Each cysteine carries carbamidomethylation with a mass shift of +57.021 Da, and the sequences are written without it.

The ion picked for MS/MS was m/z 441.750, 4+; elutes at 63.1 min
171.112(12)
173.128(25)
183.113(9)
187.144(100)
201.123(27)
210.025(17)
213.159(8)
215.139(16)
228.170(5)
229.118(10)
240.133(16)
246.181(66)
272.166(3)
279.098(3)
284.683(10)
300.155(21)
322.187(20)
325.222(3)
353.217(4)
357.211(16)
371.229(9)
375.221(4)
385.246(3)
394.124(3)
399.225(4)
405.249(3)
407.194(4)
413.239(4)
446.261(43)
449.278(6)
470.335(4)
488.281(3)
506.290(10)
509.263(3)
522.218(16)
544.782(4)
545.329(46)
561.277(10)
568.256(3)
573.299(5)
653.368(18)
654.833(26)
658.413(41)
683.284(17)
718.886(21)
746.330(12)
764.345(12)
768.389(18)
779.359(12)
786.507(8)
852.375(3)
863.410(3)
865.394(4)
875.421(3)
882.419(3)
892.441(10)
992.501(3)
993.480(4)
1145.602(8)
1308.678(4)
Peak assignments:
187.144	a2
246.181	y2
545.329	y5
446.261	y4
658.413	y6
201.123	int EV-CO
654.833	y11^2+
300.155	int VAE
718.886	y12^2+
522.218	int KYDD
215.139	b2
357.211	y3-H2O
171.112	int VA
229.118	int EV
371.229	int EKI
213.159	int IV
786.507	y7
1145.602	y10
449.278	y8-H2O^2+
228.170	y2-H2O
407.194	int KYD
399.225	int VAEV
375.221	y3
353.217	int EKI-H2O
413.239	int IVAE
1308.678	y11
544.782	b9-H2O^2+
394.124	int YDD
385.246	y7-NH3^2+
405.249	int LKY
279.098	int YD
Interpretation: ITLKYDDEKIVAEVK [confident, 99%]
Molecular formula: C80H134N18O26
Monoisotopic mass: 1762.9717 Da
Share of listed intensity explained: 68%
Bond coverage: 10 of 14
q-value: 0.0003
Order taken from the database: I1-T2, D6-E8, V14-K15

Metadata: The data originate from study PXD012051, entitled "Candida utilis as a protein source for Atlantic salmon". The sample under study is from Salmo salar. Experimental condition: material: blood plasma. The sample was digested using trypsin. The instrument in this experiment was Q Exactive.